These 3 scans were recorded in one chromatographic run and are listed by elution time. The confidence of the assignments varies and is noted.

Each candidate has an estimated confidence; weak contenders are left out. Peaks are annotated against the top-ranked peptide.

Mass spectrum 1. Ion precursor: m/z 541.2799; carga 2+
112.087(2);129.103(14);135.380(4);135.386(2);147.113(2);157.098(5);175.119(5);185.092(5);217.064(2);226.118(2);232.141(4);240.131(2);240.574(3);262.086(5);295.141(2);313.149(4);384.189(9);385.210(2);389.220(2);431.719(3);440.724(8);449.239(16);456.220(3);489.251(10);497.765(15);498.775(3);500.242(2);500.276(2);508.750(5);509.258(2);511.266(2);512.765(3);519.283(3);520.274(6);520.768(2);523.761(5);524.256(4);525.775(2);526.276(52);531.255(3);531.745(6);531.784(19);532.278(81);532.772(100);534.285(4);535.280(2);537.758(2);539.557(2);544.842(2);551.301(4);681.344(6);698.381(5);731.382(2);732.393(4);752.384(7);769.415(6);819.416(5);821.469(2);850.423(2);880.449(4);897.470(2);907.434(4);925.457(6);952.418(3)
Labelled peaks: y1 at 175.119; y2 at 232.141; y4 at 551.301; y5 at 698.381; y6 at 769.415; y6^2 at 385.210; y7 at 897.470; y7^2 at 449.239; y8^2 at 497.765; b2 at 185.092; b3 at 313.149; b4 at 384.189; b5 at 531.255; b7 at 850.423; b8 at 907.434; y4-NH3 at 534.285; y5-NH3 at 681.344; y6-NH3 at 752.384; y7-NH3 at 880.449; y7-NH3^2 at 440.724; y8-NH3^2 at 489.251; b3-H2O at 295.141; a2 at 157.098; precursor-H2O^2 at 532.278; precursor-NH3^2 at 532.772; int PQ at 226.118; immonium R-NH3 at 112.087
Sequence: SPQAFYRGR - almost certain
Observed mass: 1080.545 Da

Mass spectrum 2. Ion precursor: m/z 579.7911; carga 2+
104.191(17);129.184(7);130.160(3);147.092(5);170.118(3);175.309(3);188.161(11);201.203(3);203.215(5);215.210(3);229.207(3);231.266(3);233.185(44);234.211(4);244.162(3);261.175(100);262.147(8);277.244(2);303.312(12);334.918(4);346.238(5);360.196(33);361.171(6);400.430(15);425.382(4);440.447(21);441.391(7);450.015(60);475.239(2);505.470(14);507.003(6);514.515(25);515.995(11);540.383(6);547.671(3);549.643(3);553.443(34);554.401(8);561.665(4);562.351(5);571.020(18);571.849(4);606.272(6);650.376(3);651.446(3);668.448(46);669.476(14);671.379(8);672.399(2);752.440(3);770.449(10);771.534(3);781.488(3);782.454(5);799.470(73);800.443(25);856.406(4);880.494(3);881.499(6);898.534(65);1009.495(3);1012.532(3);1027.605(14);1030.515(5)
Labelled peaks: y5-H2O at 650.376; y7-H2O at 880.494
Sequence: MEVMDLHRK - about even
Observed mass: 1157.568 Da

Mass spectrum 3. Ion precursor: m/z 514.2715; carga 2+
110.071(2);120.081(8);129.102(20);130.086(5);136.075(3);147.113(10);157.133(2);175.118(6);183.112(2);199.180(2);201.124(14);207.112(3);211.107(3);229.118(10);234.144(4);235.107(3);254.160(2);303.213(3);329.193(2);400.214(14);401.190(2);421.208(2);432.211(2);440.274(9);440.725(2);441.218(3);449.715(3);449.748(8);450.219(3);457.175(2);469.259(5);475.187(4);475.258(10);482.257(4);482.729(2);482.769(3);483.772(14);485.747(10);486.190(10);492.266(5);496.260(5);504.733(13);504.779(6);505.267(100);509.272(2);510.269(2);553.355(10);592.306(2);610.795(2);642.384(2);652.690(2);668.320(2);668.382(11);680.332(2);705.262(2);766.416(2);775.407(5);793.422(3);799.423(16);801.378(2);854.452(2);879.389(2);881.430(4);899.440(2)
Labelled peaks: y1 at 147.113; y2 at 303.213; y3 at 440.274; y4 at 553.355; y5 at 668.382; y6 at 799.423; y6^2 at 400.214; y7^2 at 449.748; b2 at 229.118; b4 at 475.187; b7 at 881.430; b7^2 at 441.218; y1-H2O at 129.102; y1-NH3 at 130.086; b2-H2O at 211.107; b4-H2O at 457.175; b7-H2O^2 at 432.211; a2 at 201.124; precursor-H2O^2 at 505.267; immonium H at 110.071
Sequence: EVMDLHRK - almost certain
Observed mass: 1026.528 Da

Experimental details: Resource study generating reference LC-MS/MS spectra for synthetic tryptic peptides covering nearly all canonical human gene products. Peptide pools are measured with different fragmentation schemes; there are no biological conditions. Recorded for this sample: run type: standard. Peptides were fragmented with HCD. Origin: chemical peptide synthesis.